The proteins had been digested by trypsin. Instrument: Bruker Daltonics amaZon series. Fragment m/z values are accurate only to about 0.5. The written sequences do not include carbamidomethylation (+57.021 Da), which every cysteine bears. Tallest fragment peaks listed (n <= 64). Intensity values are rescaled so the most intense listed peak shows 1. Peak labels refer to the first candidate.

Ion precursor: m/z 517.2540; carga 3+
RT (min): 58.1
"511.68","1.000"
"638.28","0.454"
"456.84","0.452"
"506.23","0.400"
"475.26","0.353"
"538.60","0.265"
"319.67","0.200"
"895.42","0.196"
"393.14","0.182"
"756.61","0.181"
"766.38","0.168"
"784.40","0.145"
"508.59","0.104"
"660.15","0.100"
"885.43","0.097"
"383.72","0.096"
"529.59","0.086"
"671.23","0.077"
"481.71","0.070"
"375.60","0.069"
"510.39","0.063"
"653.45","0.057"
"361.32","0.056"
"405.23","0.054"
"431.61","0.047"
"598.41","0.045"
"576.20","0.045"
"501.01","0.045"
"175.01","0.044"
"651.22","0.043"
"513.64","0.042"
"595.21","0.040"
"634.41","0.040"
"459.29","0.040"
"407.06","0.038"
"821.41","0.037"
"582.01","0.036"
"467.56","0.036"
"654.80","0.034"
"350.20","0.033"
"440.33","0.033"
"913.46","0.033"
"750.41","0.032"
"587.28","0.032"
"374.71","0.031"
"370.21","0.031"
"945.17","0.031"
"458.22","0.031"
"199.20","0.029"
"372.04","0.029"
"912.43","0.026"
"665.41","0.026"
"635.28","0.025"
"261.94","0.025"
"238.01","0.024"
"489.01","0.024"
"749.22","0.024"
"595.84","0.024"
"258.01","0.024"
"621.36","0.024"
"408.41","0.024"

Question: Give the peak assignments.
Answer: y3 +EGR (361.32), y4 +N (475.26), y5 +Y (638.28), y5^2+ (319.67), y6 +Q (766.38), y7^2+ +L (440.33), b6 (784.40), b6^2+ (393.14), b7 +Q (912.43), b7^2+ (456.84), b8^2+ +Y (538.60), b10^2+ +NE (660.15), y4-NH3 (458.22), b7-NH3 (895.42), y6^2+ or b6-H2O^2+ (383.72), b8-H2O^2+ or b8-NH3^2+ (529.59)

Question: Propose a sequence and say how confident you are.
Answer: {"QHELYLQYNEGR": "high, 99%"}

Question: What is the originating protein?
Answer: Quinone interacting membrane bound oxidoreductase, subunit B (qmoB, A0A975BTP3), residues 275 to 286.

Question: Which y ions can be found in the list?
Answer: y3, y4, y5, y6 and y7.